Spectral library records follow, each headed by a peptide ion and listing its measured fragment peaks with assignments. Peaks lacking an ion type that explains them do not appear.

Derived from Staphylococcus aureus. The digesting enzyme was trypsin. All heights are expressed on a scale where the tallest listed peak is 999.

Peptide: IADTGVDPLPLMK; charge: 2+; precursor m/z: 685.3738
<pre>
104.053(35) "M immonium"
129.102(190) "y1-H2O"
130.086(39) "y1-NH3"
147.113(168) "y1"
157.134(475) "a2"
183.149(71) "internal PL-CO"
185.129(365) "b2"
189.087(63) "internal DT-CO"
211.144(96) "internal PL"
217.082(134) "internal DT"
240.133(32) "internal TGV-H2O"
256.093(84) "internal DTG-H2O"
258.145(76) "internal TGV"
270.108(42) "internal ADT-H2O"
274.103(47) "internal DTG"
278.152(139) "y2"
288.118(47) "internal ADT"
300.155(234) "b3"
342.184(53) "internal PLM"
345.139(76) "internal ADTG"
373.172(89) "internal DTGV"
401.203(97) "b4"
407.231(48) "y7²⁺"
421.279(49) "internal PLPL"
458.224(56) "b5"
488.290(999) "y4"
557.296(46) "b6"
584.303(51) "y11-H2O²⁺"
601.371(62) "y5"
698.427(885) "y6"
769.366(36) "b8"
813.454(475) "y7"
912.521(86) "y8"
969.545(327) "y9"
1070.591(173) "y10"
1185.618(319) "y11"
</pre>
Certainty: confident, 99%

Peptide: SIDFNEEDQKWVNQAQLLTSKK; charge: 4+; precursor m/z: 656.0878
<pre>
201.124(557) "b2"
216.099(75) "internal NE-CO"
216.135(90) "internal SK"
226.083(82) "internal NE-H2O"
229.119(81) "internal ID"
235.108(999) "internal DF-CO"
243.110(124) "internal NQ"
244.093(206) "internal NE"
262.120(89) "internal FN"
263.103(231) "internal DF"
316.151(248) "b3"
362.240(95) "y3"
377.145(139) "internal DFN"
463.289(339) "y4"
500.299(85) "y9-NH3²⁺"
506.188(87) "internal DFNE"
565.835(118) "y10²⁺"
576.375(337) "y5"
689.458(440) "y6"
708.404(87) "y12²⁺"
720.379(88) "y18³⁺"
772.452(90) "y13²⁺"
799.506(70) "y7-H2O"
800.488(132) "y7-NH3"
807.744(160) "y20³⁺"
817.516(420) "y7"
827.975(104) "y14-NH3²⁺"
836.479(122) "y14²⁺"
888.553(422) "y8"
894.000(174) "y15²⁺"
950.004(111) "y16-NH3²⁺"
958.522(243) "y16²⁺"
1014.529(130) "y17-NH3²⁺"
1016.621(162) "y9"
1023.043(160) "y17²⁺"
1071.551(133) "y18-NH3²⁺"
1080.063(272) "y18²⁺"
1113.628(84) "y10-NH3"
1130.657(429) "y10"
1229.726(122) "y11"
1415.817(185) "y12"
</pre>
Certainty: confident, 99%

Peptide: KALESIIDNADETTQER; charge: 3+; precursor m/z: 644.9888
<pre>
175.119(244) "y1"
304.162(175) "y2"
313.224(81) "b3"
432.220(237) "y3"
442.267(139) "b4"
528.286(109) "b10²⁺"
529.298(155) "b5"
533.269(616) "y4"
624.372(173) "b6-H2O"
642.383(740) "b6"
745.348(230) "y6-H2O"
755.466(380) "b7"
763.362(759) "y6"
860.373(128) "y7-H2O"
870.493(421) "b8"
878.384(999) "y7"
949.414(157) "y8"
984.535(256) "b9"
1178.493(118) "y10"
</pre>
Certainty: confident, 99%